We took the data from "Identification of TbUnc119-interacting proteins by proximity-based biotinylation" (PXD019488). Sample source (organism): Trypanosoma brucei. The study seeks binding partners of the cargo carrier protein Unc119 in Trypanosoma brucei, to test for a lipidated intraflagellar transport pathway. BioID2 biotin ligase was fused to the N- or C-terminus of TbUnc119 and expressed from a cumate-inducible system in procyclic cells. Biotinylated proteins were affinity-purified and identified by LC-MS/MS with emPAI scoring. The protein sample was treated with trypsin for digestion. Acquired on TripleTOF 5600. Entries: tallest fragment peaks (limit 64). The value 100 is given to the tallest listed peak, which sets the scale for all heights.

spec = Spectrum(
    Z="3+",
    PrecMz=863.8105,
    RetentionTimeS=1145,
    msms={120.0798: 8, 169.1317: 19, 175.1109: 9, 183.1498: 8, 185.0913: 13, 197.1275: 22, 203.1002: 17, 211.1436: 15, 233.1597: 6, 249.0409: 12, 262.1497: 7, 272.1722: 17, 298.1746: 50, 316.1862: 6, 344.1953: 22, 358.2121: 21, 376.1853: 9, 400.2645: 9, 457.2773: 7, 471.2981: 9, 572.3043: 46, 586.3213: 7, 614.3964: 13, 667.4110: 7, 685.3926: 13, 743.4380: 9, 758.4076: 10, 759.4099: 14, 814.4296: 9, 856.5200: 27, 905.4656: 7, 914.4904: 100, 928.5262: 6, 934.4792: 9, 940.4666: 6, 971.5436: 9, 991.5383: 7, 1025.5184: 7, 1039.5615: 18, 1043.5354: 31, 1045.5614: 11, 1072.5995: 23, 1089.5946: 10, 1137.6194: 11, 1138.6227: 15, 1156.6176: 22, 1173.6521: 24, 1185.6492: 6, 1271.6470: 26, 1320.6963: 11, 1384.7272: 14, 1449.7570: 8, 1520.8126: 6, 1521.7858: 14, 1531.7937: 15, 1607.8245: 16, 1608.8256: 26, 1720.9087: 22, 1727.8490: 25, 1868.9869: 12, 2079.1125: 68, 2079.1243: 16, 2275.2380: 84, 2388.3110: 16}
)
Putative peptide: TTIPVPLFLSAEFTTDLETLKPR
P(correct): 0.99
Precursor mass error: -0.2 ppm | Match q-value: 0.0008 | Protein: Paraflagellar rod component (Tb08.30K1.530, Q57TU7) | Order not fixed by the main ion series: P4-V5, P6-L7, T19-L20, P22-R23
Assigned peaks: [(298.1746, "b3-H2O"), (856.5200, "y7"), (1608.8256, "y14 13C"), (1173.6521, "y10"), (1072.5995, "y9"), (1156.6176, "y10-NH3"), (1720.9087, "y15"), (358.2121, "int. PLF"), (1039.5615, "y18 2+"), (272.1722, "y2"), (203.1002, "b2"), (1607.8245, "y14"), (185.0913, "b2-H2O"), (614.3964, "y5"), (1320.6963, "y11"), (1137.6194, "y20 2+"), (471.2981, "int. PLFL"), (400.2645, "y3"), (971.5436, "y8"), (934.4792, "y16 2+"), (743.4380, "y6"), (175.1109, "a2"), (1449.7570, "y12"), (120.0798, "immonium F"), (457.2773, "int. VPLF"), (1520.8126, "y13"), (1185.6492, "y21-NH3 2+"), (316.1862, "b3")]